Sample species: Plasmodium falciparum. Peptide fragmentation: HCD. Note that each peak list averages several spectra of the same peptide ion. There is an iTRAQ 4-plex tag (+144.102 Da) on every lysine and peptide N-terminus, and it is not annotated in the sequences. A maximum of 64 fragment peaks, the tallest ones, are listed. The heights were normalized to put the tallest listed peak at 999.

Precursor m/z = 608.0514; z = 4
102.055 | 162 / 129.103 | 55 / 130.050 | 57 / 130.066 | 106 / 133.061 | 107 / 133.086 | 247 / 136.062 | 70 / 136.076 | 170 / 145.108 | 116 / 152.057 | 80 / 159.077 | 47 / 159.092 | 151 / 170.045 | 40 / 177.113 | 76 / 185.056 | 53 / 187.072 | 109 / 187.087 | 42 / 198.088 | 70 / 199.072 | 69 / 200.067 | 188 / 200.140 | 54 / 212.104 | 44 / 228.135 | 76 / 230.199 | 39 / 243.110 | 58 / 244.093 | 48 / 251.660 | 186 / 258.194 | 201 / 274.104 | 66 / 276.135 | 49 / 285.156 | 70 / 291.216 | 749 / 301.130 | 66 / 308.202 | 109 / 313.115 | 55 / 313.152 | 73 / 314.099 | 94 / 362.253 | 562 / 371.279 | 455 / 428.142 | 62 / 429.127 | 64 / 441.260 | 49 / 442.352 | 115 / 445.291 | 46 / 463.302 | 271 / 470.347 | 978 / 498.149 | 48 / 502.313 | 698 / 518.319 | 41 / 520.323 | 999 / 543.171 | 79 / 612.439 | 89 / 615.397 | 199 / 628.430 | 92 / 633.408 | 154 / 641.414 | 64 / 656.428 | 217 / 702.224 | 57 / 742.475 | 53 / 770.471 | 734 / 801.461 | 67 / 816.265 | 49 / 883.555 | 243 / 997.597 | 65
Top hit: LIVWNINTDDDS(+79.97)GEIGTAK (confidence 0.55) or LIVWNINTDDDSGEIGT(+79.97)AK (confidence 0.20) or LIVWNINT(+79.97)DDDSGEIGTAK (confidence 0.20)
Fragment annotation (first sequence): 102.055: imm. E | 145.108: tag ion | 159.077: internal GT | 159.092: imm. W | 187.072: internal GE | 200.140: internal NI-CO | 228.135: internal NI | 230.199: a1 | 251.660: y4-H2O^2 | 258.194: b1 | 291.216: y1 | 301.130: internal WN | 308.202: y5-H2O^2 | 362.253: y2 | 371.279: b2 | 442.352: a3 | 445.291: y3-H2O | 463.302: y3 | 470.347: b3 | 502.313: y4-H2O | 520.323: y4 | 615.397: y5-H2O | 628.430: a4 | 633.408: y5 | 656.428: b4 | 742.475: a5 | 770.471: b5 | 801.461: y7-H2O | 883.555: b6 | 997.597: b7